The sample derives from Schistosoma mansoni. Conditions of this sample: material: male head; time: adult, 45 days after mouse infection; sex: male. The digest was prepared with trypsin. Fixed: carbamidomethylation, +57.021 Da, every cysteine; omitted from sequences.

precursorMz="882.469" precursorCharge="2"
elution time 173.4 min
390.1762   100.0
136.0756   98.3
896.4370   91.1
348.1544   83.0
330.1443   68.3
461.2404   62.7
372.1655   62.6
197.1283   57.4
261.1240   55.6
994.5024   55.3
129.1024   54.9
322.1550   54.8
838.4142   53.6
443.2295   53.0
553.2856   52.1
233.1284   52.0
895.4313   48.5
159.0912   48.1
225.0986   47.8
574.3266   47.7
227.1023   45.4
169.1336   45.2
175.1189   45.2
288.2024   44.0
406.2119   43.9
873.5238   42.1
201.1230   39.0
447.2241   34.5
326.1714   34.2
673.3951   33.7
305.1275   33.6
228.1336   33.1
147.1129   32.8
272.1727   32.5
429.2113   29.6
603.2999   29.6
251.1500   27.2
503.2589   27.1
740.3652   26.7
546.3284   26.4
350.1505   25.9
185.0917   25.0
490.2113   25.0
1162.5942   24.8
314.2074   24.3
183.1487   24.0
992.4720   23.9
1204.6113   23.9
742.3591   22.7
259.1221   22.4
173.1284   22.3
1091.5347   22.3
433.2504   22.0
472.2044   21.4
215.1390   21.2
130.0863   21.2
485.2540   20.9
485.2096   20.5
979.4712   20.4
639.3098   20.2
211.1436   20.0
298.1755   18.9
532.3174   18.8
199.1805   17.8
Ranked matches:
* VPYSLLVTSSDVIHSF [0.99]
Mods: none
Elemental formula: C82H126N18O25
Explained intensity: 38%
Peak labels:
ion	m/z
y3	390.1762
y4	503.2589
y9	992.4720
y10	1091.5347
y11	1204.6113
b2	197.1283
b4	447.2241
b6	673.3951
b8	873.5238
b11	1162.5942
y3-H2O	372.1655
y4-H2O	485.2540
b4-H2O	429.2113
a2	169.1336
SLL internal	314.2074
PYS-H2O internal	330.1443
PYS internal	348.1544
PYSL internal	461.2404
PYSLL internal	574.3266
imm(Y)	136.0756